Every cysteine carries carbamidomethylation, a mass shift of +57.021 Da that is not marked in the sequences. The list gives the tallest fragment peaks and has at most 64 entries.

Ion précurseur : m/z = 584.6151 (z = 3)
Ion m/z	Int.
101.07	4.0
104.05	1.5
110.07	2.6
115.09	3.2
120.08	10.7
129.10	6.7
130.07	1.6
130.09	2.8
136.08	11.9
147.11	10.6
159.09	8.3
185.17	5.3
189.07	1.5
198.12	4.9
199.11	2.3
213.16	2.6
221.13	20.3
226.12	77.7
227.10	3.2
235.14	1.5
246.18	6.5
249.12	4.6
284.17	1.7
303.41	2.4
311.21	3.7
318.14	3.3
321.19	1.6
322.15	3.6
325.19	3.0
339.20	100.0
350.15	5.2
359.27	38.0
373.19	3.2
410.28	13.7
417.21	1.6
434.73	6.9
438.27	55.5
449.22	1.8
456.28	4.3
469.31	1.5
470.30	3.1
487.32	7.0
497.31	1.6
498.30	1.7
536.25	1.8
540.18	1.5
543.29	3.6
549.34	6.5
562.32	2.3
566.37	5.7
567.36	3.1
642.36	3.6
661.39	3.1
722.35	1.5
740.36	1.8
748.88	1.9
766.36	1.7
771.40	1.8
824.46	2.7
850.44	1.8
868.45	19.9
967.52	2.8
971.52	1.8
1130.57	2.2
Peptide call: YTDCLQFYVNSTLK [probable, 90%]
Modifications: only the fixed ones
Elemental formula: C79H118N18O25S
Precursor error: -0.1 ppm
Explained intensity: 11%
Observed mass: 1750.823 Da
Residues the ladder does not order: Y1-C4, L5-Q6, N10-L13
Fragment ions: Y immonium (136.08); F immonium (120.08); y1 (147.11); y1-H2O (129.10); Q immonium (101.07); y6 (661.39); y1-NH3 (130.09); y7 (824.46); y5 (562.32); y8 (971.52); b4 (540.18)
Likely co-fragmented peptide: TFSVWYVPEVTGTHK [z=3] - b2 (249.12); y2 (284.17); y5 (543.29); y6 (642.36); y7 (771.40); y8 (868.45); y9 (967.52)

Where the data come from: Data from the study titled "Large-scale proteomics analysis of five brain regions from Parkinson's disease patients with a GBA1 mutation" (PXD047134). The origin of the sample is Homo sapiens. Tissue lysed in 5% SDS, S-Trap digestion with trypsin, nanoUPLC C18 (T3 HSS) 150 min gradient, Q Exactive HFX, data-dependent acquisition Top20. Sample details: material: brain tissue; clinical group: idiopathic Parkinson's disease. enzyme=trypsin. Fragmentation was done with HCD.